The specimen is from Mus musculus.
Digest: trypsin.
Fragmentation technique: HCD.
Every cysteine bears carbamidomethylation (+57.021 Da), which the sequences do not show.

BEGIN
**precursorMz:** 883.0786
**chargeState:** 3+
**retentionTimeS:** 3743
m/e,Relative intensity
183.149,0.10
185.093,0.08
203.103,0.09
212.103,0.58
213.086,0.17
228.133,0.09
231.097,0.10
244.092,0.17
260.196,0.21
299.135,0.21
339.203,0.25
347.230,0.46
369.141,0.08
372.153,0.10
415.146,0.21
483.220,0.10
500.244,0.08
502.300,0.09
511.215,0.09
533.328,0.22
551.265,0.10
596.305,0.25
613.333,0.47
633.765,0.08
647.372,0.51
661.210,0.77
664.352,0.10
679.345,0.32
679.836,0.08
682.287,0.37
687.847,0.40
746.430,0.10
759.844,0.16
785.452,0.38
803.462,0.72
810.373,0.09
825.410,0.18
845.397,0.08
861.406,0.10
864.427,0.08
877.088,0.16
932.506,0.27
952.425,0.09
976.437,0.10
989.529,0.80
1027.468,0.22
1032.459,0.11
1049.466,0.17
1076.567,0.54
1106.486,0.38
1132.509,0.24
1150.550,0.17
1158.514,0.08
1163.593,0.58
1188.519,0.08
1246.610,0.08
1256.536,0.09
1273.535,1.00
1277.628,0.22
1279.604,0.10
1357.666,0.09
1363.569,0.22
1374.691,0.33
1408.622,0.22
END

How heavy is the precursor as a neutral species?
(m/z − 1.00728) × 3 = 2646.214 Da.

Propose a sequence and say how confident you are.
IKDQQPDSDMDPNSSGEGVNSVSIK, near certain

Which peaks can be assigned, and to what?
b_11	1273.535
y_10	989.529
PDSDMD internal	661.210
y_8	803.462
PN internal	212.103
y_12	1163.593
y_11	1076.567
y_6	647.372
b_5	613.333
y_3	347.230
y_14++	687.847
y_8-H2O	785.452
y_14	1374.691
y_9	932.506
b_5-NH3	596.305
b_3-H2O	339.203
y_13	1277.628
b_9	1027.468
y_5	533.328
PDSD internal	415.146
y_2	260.196
PNS internal	299.135
b_7	825.410
PD internal	213.086
DQ internal	244.092
DQQ internal	372.153
y_14-NH3	1357.666
PD-CO internal	185.093
KDQQ internal	500.244
b_10	1158.514